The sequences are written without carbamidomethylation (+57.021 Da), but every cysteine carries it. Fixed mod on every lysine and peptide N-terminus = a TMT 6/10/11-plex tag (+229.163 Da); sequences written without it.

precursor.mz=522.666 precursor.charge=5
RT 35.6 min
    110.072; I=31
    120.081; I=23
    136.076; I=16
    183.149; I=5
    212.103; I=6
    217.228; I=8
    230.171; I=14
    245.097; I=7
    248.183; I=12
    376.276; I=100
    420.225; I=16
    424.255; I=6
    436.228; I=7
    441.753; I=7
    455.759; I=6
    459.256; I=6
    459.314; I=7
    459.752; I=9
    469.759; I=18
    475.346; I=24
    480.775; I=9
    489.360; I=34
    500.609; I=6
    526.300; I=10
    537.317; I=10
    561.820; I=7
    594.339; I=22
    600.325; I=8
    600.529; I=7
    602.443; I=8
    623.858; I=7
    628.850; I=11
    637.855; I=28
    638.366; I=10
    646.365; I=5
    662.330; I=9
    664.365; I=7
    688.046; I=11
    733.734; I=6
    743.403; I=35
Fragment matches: 376.276 y1; 475.346 y2; 441.753 y5^2; 420.225 b5^2; 469.759 b6^2; 526.300 b7^2; 561.820 b8^2; 110.072 immonium H; 136.076 immonium Y; 230.171 intact tag
Best match: QAHLCVLASNCDEPM(+15.99)YVK 0.90
Modified residues: oxidation on M15 | Formula: C106[13C]8H183N27[15N]2O34S3 | Theoretical neutral mass: 2608.2853 Da

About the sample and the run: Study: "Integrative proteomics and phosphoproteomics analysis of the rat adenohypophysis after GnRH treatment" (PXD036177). Sample origin: Rattus norvegicus. Sample conditions: material: adenohypophysis; multiplexed conditions: negative control and GnRH (gonadorelin) treated. Proteolytic enzyme: trypsin. Fragment spectra were generated by HCD and measured on Q Exactive HF.